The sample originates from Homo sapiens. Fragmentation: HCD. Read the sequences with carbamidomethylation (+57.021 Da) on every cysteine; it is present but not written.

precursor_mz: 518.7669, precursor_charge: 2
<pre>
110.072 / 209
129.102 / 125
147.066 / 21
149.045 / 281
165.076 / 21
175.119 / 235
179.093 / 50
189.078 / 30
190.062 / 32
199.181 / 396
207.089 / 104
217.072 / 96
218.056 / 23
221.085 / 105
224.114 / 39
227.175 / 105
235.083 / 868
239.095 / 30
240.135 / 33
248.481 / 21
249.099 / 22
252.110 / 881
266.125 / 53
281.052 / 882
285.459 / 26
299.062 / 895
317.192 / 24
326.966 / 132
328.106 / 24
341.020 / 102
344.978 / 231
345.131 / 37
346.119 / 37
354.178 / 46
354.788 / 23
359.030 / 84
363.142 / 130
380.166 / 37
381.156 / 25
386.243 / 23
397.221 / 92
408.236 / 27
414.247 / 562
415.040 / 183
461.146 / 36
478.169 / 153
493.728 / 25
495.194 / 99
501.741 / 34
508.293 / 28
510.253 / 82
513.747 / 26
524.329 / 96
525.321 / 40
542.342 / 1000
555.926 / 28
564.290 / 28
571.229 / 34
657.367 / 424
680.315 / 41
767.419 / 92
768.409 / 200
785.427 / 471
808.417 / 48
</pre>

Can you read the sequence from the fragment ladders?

With m/z 518.7669 and charge 2+, the precursor has a neutral mass of 1035.519 Da.

In the y series, reading runs from the C-terminus and begins at water plus a proton (19.018):
y1 175.119: +156.101 = R
y3 317.192: +142.073 = maybe A + A
y4 414.247: +97.055 = P
y5 542.342: +128.095 = K
y6 657.367: +115.025 = D
y7 785.427: +128.060 = Q
Taking the last y ion from MH+ leaves 251.10 = a gap that may be H + N (this step gives no order)

b series (read from the N-terminus; start 1.007, a proton):
b2 252.110: +251.103 = a gap that may be H + N (this step gives no order)
b3 380.166: +128.056 = Q
b4 495.194: +115.028 = D

Combined: {251.103}QDKP{142.073}R. These steps give only the mass of each gap.

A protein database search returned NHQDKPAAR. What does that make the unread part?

- NH: calculated 251.102, observed 251.103
- AA: calculated 142.074, observed 142.073
The peptide's calculated mass is 1035.521 Da.

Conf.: near certain, 99%
Fragment ions:
110.07 → immonium H
175.12 → y1
224.11 → a2
235.08 → b2-NH3
239.10 → b4-H2O++
240.14 → internal PAA
252.11 → b2
266.13 → internal HQ
317.19 → y3
363.14 → b3-NH3
380.17 → b3
397.22 → y4-NH3
414.25 → y4
478.17 → b4-NH3
495.19 → b4
510.25 → prec-NH3++
542.34 → y5
657.37 → y6
767.42 → y7-H2O
785.43 → y7